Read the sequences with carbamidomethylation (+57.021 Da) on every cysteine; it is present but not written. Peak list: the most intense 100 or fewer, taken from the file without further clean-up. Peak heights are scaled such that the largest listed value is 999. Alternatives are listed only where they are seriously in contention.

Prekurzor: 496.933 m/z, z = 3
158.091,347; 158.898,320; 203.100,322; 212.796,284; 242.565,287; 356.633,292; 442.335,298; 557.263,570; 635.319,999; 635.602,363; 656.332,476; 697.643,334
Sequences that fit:
1) GRVEDVVVDLTMR [90%]
Mods: none
Share of listed intensity explained: 49%
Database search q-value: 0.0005
From protein: glucosamine-phosphate N-acetyltransferase (gna-2, G5EC27)
Taxon: Caenorhabditis elegans
Neutral mass: 1487.777 Da
Order not shown by the fragments: G1-D5, D9-R13
Annotation:
635.319 → y5
557.263 → b5
656.332 → b6
158.091 → y1-NH3

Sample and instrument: The origin of the sample is Caenorhabditis elegans. Experimental condition: material: whole worm lysate, RNA bait pulldown; time: gravid adult; medium: NGM plates with E. coli HB101. Proteins were digested with trypsin. Measured on Q Exactive. These are deconvoluted peaks, so an ion of higher charge, the precursor included, can appear at its 1+ m/z.